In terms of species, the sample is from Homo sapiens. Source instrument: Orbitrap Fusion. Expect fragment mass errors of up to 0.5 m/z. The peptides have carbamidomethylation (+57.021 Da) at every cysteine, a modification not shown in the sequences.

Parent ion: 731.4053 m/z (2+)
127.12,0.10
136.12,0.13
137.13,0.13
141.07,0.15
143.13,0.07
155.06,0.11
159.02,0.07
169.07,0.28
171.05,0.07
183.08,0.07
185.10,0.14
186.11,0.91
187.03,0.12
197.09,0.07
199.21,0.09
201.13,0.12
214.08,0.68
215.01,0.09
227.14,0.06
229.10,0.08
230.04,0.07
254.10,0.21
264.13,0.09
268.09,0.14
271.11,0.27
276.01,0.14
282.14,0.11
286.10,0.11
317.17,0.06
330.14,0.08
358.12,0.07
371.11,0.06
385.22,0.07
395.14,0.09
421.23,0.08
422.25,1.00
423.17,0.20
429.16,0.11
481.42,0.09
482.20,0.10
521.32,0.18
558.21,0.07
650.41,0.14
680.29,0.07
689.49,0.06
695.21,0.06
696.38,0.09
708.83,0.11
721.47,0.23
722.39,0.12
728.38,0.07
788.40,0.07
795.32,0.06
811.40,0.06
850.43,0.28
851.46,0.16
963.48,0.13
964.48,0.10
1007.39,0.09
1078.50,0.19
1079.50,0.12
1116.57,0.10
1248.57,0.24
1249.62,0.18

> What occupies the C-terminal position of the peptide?
It is lysine (K).

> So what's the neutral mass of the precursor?
It is 1460.796 Da, since (m/z − 1.00728) × 2 gives that value.

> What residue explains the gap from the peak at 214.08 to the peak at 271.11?
Peak-to-peak difference 57.03; matches glycine (G), residue mass 57.02.

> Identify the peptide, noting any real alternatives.
NVGLDIEAEVPAVK[+8.0142] (high)

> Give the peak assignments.
422.25,y4
186.11,a2
214.08,b2
850.43,y8
271.11,b3
1248.57,y12
721.47,y7
254.10,b3-NH3 or y2
423.17,y4 13C
1078.50,y10
1249.62,y12 13C
521.32,y5
851.46,y8 13C
650.41,y6
137.13,y1-H2O
963.48,y9
1079.50,y10 13C
155.06,y1
482.20,b5-NH3
964.48,y9 13C
197.09,b2-NH3
795.32,b8-NH3

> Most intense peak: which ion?
The identity of the m/z 422.25 peak is y4: the last 4 residues (PAVK), charge 1+.

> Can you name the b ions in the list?
b2 and b3.